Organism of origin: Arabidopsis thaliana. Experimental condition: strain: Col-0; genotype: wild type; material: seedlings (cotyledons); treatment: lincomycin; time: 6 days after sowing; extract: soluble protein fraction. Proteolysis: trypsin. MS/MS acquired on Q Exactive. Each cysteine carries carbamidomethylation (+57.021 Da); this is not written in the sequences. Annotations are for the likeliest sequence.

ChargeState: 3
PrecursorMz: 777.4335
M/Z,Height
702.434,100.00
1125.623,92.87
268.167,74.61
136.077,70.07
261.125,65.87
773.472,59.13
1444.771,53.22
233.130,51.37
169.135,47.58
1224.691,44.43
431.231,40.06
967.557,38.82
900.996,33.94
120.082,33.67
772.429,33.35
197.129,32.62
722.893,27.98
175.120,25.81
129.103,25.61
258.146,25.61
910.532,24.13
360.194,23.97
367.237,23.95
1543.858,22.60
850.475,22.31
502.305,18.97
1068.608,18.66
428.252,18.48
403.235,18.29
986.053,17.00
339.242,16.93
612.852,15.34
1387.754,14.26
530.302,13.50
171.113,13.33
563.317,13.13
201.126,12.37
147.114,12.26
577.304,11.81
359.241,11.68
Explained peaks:
120.082	Imm-F
136.077	Imm-Y
169.135	internal PV-CO
171.113	internal VA
175.120	y1
197.129	internal PV
201.126	internal VT
233.130	a2
258.146	internal VTG
261.125	b2
268.167	internal PVA
359.241	y3
360.194	b3
367.237	internal PVAV
403.235	a4
431.231	b4
502.305	a5
530.302	b5
563.317	y11^2
612.852	y12^2
702.434	y6
722.893	y14^2
772.429	y15^2
773.472	y7
850.475	y17^2
900.996	y18^2
910.532	y8
967.557	y9
986.053	y20^2
1068.608	y10
1125.623	y11
1224.691	y12
1387.754	y13
1444.771	y14
1543.858	y15
Possible sequences: {"YPVAVTGVVGYVGTGHAPFVALR": "99%"}
Chemical formula: C110H168N28O28 | Monoisotopic mass: 2329.2583 Da | Bond coverage: 17 of 22